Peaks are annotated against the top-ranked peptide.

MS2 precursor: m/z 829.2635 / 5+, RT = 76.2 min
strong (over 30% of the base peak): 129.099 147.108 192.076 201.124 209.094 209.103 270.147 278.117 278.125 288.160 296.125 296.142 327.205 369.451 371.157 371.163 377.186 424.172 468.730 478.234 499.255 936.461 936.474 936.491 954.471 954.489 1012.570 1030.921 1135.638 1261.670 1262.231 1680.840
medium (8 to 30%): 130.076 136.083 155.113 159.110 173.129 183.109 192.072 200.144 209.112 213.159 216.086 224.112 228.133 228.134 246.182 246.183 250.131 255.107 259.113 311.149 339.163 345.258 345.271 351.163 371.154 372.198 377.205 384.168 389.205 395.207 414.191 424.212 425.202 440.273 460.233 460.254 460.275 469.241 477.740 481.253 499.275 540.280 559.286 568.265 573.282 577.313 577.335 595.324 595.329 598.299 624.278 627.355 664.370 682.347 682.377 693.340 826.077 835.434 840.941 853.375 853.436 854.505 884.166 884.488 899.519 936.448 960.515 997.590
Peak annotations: 246.182 y2 +VK, 345.258 y3 +V, 173.129 y3 2+, 460.275 y4 +D, 899.519 y17 2+, 1012.570 y19 2+ +PE, 1261.670 y24 2+, 884.166 y25 3+ +K, 209.103 b2 +AH, 296.142 b3 +S, 395.207 b4 +V, 595.324 b6 +TV, 682.347 b7 +S, 853.436 b9 +GN, 954.471 b10 +T, 477.740 b10 2+, 664.370 b20 3+, 278.125 b3-H2O, 377.186 b4-H2O, 478.234 b5-H2O, 577.313 b6-H2O, 936.448 b10-H2O, 468.730 b10-H2O 2+, 327.205 internal VIN, 371.157 internal PGSE, 499.255 internal PGSEK
Interpretation: AHSVTVSGNTVVINIKPGSEKPEASGLRPTDIVSQLDVVK
Estimated probability: 0.90
Modified residues: none
Formula: C180H305N51O60
Mass error: +10.3 ppm
Matched intensity: 30%
Bond coverage: 15 of 39
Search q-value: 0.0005
Protein match: CBS domain-containing protein (CHLRE_12g528000v5, A8J5B8)
Position in protein: 159-198
Species: Chlamydomonas reinhardtii

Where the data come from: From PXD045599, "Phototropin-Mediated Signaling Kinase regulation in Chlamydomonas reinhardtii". Sample: Chlamydomonas reinhardtii. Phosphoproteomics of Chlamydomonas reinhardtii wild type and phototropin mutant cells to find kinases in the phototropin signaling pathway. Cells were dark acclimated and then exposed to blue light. Digestion enzyme: trypsin. Measured on TripleTOF 5600.